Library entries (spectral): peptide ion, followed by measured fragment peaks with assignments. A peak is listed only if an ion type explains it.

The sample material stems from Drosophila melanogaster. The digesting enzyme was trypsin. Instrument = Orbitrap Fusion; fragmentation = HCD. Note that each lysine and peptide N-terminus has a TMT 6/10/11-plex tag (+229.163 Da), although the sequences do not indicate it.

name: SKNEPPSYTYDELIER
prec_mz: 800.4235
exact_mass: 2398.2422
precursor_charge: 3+
idx	Ion m/z	INTENSITY	annotation
1	459.2758	999	b4^2
2	507.8021	769	b5^2
3	230.1699	750	whole tag
4	659.3715	684	y5
5	1482.7092	573	y12
6	175.1189	535	y1
7	1385.6565	463	y11
8	917.5451	337	b4
9	889.5500	304	a4
10	1038.5096	274	y8
11	1288.6031	272	y10
12	870.9451	267	b11^2
13	599.8444	257	b7^2
14	530.3290	243	y4
15	937.4614	241	y7
16	788.5020	215	b3
17	394.7543	211	b3^2
18	935.4668	206	b12^2
19	1201.5726	205	y9
20	774.3989	166	y6
21	741.8585	160	y12^2
22	136.0757	143	imm Y
23	731.9003	140	b9^2
24	681.3757	136	b8^2
25	722.8947	128	b9-18^2
26	590.8392	109	b7-18^2
27	317.2014	101	b1
28	672.3716	91	b8-18^2
29	794.4183	82	precursor-18^3
30	158.0923	79	y1-17
31	417.2448	78	y3
32	287.1344	75	y2-17
33	304.1609	72	y2
34	243.1336	72	internal-EL
35	400.2185	62	y3-17
36	337.7333	60	b2^2
37	674.4592	58	b2
38	1464.6990	57	y12-18
Confidence in the match: almost certain

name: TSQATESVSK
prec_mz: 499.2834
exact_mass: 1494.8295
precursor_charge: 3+
idx	Ion m/z	INTENSITY	annotation
1	463.3073	999	y2
2	546.3083	392	b3
3	617.3454	354	b4
4	649.4080	223	y4
5	376.2754	217	y1
6	916.4574	167	b7-18
7	562.3759	149	y3
8	230.1701	143	whole tag
9	718.3929	137	b5
10	700.3824	131	b5-18
11	418.2497	110	b2
12	847.4357	97	b6
13	589.3505	77	a4
14	159.1128	76	internal-SV-28
15	518.3134	68	a3
16	778.4506	67	y5
17	934.4682	59	b7
18	331.2176	51	b1
19	760.4398	36	y5-18
20	528.2975	33	b3-18
21	819.4410	33	a6
22	690.3976	32	a5
23	400.2390	29	b2-18
24	231.0974	29	internal-TE
25	600.3187	22	b4-17
26	213.0869	22	internal-TE-18
27	187.1077	19	internal-SV
28	203.1026	19	internal-TE-28
29	631.3973	19	y4-18
30	445.2970	18	y2-18
31	906.4727	17	a7
32	829.4257	15	b6-18
33	390.2547	13	a2
34	879.4990	12	y6
Confidence in the match: almost certain